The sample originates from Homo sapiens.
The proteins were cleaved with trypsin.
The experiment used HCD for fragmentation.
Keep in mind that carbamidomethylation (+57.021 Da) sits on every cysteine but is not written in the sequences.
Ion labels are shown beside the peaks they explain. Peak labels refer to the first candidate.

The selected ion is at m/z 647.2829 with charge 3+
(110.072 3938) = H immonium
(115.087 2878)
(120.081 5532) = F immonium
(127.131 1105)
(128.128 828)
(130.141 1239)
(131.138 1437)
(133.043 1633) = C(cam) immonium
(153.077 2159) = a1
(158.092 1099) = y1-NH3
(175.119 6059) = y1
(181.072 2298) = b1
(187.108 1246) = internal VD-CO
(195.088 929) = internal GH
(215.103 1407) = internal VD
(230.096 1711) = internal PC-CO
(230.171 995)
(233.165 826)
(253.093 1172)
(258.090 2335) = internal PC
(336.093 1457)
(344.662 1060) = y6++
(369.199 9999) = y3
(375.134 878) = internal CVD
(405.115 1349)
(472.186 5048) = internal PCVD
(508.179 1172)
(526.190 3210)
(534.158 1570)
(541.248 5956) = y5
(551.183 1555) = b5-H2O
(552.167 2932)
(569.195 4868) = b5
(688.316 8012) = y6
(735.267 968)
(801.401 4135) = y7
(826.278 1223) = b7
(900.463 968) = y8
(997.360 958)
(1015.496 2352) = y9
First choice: (+43.01)-HDGSEPCVDVLFGDGHR
ID confidence: 99%
PTMs: carbamylation on the N-terminus | Chemical formula: C80H118N26O29S | Explained intensity: 76% | Bonds covered: 10 of 16 | Taxon: Homo sapiens | Neutral mass: 1938.827 Da